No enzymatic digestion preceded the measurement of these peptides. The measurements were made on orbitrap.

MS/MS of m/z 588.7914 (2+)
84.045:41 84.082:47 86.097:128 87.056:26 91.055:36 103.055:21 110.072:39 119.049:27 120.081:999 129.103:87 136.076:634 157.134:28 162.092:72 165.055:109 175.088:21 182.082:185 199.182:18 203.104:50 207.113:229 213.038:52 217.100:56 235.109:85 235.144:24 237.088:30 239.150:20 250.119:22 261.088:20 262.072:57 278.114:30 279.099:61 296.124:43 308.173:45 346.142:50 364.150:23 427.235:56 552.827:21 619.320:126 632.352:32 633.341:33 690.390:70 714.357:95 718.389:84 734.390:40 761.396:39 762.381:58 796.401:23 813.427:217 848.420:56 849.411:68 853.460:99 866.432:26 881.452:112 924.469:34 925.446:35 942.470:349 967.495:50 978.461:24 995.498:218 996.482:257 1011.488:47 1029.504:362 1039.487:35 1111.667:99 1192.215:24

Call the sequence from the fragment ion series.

Neutral mass 1175.568 Da (precursor m/z 588.7914, 2+).

The y series is read from the C-terminus and starts from water plus a proton (19.018):
y1 182.082: +163.064 = Y
y2 296.124: +114.042 = N
y ion 714.357: +418.233 = an unread stretch
y ion 813.427: +99.070 = V
y ion 942.470: +129.043 = E
y ion 1029.504: +87.034 = S
From the final y ion to the whole peptide (MH+): 147.07 = F

The b-ion series, read from the N-terminus, with a start of 1.007 (one proton):
b2 235.109: +234.102 = possibly A + Y, or F + S, or H + P (order not shown)
b3 364.150: +129.041 = E
b5 619.320: +255.170 = possibly R + V (order not shown)
b6 718.389: +99.069 = V
b7 881.452: +163.063 = Y
b8 995.498: +114.046 = N
Between the last b ion and the whole peptide (MH+ - H2O): 163.07 = Y

Joining the ladders at b 619.320 and y 714.357: 156.09 = R

The match is the peptide FSEVRVYNY. Its calculated mass is 1175.561 Da.

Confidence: 99%
Assignments:
* 120.081 = F immonium
* 136.076 = Y immonium
* 1029.504 = y(8)
* 942.470 = y(7)
* 207.113 = a(2)
* 995.498 = b(8)
* 813.427 = y(6)
* 182.082 = y(1)
* 619.320 = b(5)
* 881.452 = b(7)
* 853.460 = a(7)
* 714.357 = y(5)
* 235.109 = b(2)
* 718.389 = b(6)
* 690.390 = a(6)
* 279.099 = y(2)-NH3
* 217.100 = b(2)-H2O
* 346.142 = b(3)-H2O
* 967.495 = a(8)
* 1011.488 = y(8)-H2O
* 296.124 = y(2)
* 84.045 = E-H2O immonium
* 925.446 = y(7)-NH3
* 924.469 = y(7)-H2O
* 278.114 = y(2)-H2O
* 87.056 = N immonium
* 978.461 = b(8)-NH3
* 796.401 = y(6)-NH3
* 364.150 = b(3)